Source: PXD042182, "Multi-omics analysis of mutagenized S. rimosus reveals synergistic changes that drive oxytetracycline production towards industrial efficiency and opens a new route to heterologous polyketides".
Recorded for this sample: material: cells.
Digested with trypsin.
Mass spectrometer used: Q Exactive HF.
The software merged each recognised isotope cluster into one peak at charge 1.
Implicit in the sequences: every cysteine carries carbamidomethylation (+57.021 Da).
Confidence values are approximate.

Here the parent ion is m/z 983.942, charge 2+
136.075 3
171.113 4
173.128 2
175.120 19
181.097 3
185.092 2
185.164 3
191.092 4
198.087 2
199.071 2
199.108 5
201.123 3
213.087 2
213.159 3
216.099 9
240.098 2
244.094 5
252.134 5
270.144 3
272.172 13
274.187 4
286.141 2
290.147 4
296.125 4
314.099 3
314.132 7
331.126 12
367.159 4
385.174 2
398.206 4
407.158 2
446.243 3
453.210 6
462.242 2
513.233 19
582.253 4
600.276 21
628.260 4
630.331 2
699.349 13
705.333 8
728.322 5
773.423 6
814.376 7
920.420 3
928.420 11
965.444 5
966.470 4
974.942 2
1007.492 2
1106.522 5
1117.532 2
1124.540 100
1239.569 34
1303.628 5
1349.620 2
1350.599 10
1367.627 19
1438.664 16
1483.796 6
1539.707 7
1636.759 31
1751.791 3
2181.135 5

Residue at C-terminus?
That is arginine (R).

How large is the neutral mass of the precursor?
1965.869 Da, calculated as (m/z − 1.00728) × 2.

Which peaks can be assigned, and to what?
1124.54 -> y_9 | 1239.57 -> y_10 | 1636.76 -> y_14 | 600.28 -> y_4 | 175.12 -> y_1 | 513.23 -> internal-PTAQD | 1438.66 -> y_12 | 699.35 -> y_5 | 331.13 -> b_3 | 928.42 -> y_7 | 216.10 -> b_2 | 1539.71 -> y_13 | 814.38 -> y_6 | 453.21 -> y_3 | 728.32 -> b_7 | 1106.52 -> y_9-H2O | 244.09 -> internal-QD | 199.11 -> internal-PT | 252.13 -> internal-PTA-H2O | 171.11 -> internal-PT-CO | 582.25 -> b_6-H2O | 398.21 -> internal-PTAQ | 290.15 -> y_2 | 136.08 -> Imm-Y | 1751.79 -> y_15 | 314.10 -> b_3-NH3 | 181.10 -> internal-PT-H2O | 270.14 -> internal-PTA | 385.17 -> internal-DPTA | 185.09 -> internal-DP-CO | 974.94 -> precursor-H2O^2+ | 199.07 -> b_2-NH3 | 198.09 -> b_2-H2O | 213.09 -> internal-DP

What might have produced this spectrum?
SQDPTAQDPVNDVFYDR
Confidence in the match: 0.99
Other possibilities: none found